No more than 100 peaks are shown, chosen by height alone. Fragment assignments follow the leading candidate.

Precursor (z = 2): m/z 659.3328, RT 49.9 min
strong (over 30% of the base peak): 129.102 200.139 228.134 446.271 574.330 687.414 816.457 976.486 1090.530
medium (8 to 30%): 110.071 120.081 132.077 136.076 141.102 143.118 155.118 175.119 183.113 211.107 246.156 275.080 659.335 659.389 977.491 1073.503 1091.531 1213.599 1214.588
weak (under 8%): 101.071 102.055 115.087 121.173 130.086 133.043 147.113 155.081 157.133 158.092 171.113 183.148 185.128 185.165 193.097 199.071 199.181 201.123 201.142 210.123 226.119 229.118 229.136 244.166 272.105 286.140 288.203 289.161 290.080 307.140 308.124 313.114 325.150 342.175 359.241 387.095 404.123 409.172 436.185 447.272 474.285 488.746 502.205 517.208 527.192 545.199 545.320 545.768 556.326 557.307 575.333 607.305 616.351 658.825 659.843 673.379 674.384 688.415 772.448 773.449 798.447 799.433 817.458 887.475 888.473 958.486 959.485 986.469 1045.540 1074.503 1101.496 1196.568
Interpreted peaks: 175.119 y1 | 246.156 y2 | 359.241 y3 | 446.271 y4 | 574.330 y5 | 687.414 y6 | 816.457 y7 | 976.486 y8 | 488.746 y8^2 | 1090.530 y9 | 545.768 y9^2 | 228.134 b2 | 342.175 b3 | 502.205 b4 | 158.092 y1-NH3 | 557.307 y5-NH3 | 798.447 y7-H2O | 799.433 y7-NH3 | 1073.503 y9-NH3 | 210.123 b2-H2O | 211.107 b2-NH3 | 325.150 b3-NH3 | 200.139 a2 | 659.335 precursor^2 | 157.133 int. LA-CO | 183.113 int. SL-H2O | 185.128 int. LA | 201.123 int. SL | 275.080 int. NC(+57.02) | 290.080 int. C(+57.02)E | 404.123 int. NC(+57.02)E | 517.208 int. LNC(+57.02)E | 101.071 Imm-Q | 102.055 Imm-E | 133.043 Imm-C(cam) | 201.142 a2 M+1 | 229.136 b2 M+1 | 447.272 y4 M+1 | 575.333 y5 M+1 | 659.843 precursor^2 M+1 | 688.415 y6 M+1 | 817.458 y7 M+1 | 977.491 y8 M+1 | 1074.503 y9-NH3 M+1 | 1091.531 y9 M+1
Sequence: NLNC(+57.02)ELQSLAR
Reliability: 0.99
Monoisotopic mass: 1316.6507 Da
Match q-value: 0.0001

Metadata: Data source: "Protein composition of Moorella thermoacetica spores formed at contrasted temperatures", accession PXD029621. The sample was sourced from Moorella thermoacetica ATCC 39073. The study asks how sporulation temperature affects the structure and protein composition of Moorella thermoacetica spores. Spores were produced at the optimal (55 °C) or low-limit (45 °C) temperature, and total spore protein extracts were compared by label-free shotgun proteomics on three biological replicates per temperature. Sample conditions: strain: ATCC 39073; material: spores; treatment: sporulation at 55 °C; medium: meat liver agar; extract: total spore protein extract. Enzyme: trypsin. The spectra come from Exactive Plus, and fragmentation was by HCD.